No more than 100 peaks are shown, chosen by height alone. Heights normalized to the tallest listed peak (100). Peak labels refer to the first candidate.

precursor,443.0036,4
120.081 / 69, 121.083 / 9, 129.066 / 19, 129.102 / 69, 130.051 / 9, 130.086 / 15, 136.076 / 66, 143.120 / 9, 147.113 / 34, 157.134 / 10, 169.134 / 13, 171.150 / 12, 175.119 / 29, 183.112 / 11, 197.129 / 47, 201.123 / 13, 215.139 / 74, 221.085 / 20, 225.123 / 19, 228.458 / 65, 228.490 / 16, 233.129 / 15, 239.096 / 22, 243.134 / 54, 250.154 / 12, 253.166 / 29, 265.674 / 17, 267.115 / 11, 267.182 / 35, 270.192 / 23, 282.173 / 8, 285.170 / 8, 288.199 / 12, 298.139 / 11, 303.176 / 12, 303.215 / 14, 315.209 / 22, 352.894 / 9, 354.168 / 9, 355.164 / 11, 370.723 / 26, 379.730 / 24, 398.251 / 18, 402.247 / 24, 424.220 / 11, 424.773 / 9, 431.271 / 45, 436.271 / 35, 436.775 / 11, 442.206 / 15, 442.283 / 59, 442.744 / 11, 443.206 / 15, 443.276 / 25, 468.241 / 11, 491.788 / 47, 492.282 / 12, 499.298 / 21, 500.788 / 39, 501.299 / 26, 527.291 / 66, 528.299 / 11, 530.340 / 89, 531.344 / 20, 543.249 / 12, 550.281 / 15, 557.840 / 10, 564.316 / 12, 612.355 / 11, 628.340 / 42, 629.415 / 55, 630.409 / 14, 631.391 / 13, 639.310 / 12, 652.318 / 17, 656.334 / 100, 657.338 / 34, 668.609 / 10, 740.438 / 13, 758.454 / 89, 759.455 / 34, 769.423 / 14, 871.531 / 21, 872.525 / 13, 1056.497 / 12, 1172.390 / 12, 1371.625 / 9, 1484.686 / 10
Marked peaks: 147.11 = y1; 303.22 = y2; 431.27 = y3; 530.34 = y4; 265.67 = y4++; 629.42 = y5; 315.21 = y5++; 758.45 = y6; 379.73 = y6++; 871.53 = y7; 436.27 = y7++; 500.79 = y8++; 270.19 = b2; 398.25 = b3; 527.29 = b4; 656.33 = b5; 769.42 = b6; 129.10 = y1-H2O; 130.09 = y1-NH3; 740.44 = y6-H2O; 370.72 = y6-H2O++; 491.79 = y8-H2O++; 492.28 = y8-NH3++; 253.17 = b2-NH3; 639.31 = b5-NH3; 499.30 = a4; 628.34 = a5; 215.14 = internal-EI-CO; 225.12 = internal-EI-H2O; 243.13 = internal-EI; 543.25 = internal-RQEE; 436.78 = y7++ M+1; 531.34 = y4 M+1; 657.34 = b5 M+1; 759.46 = y6 M+1
Candidate: IRQEEIEIEVVQRK, 99%
Intensity explained: 56%; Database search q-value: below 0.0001; Protein: Flotillin-2 (FLOT2, Q14254); Taxon: Homo sapiens; Order taken from the database: I1-R2

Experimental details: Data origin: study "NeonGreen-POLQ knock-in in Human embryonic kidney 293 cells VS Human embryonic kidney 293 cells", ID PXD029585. The sample material stems from Homo sapiens. Sample conditions: strain: HEK-293T; material: nuclear extract; extract: mNeonGreen-Trap immunoprecipitation. The proteins were cleaved with trypsin. Spectra were acquired by HCD fragmentation; the instrument was Orbitrap Exploris 480.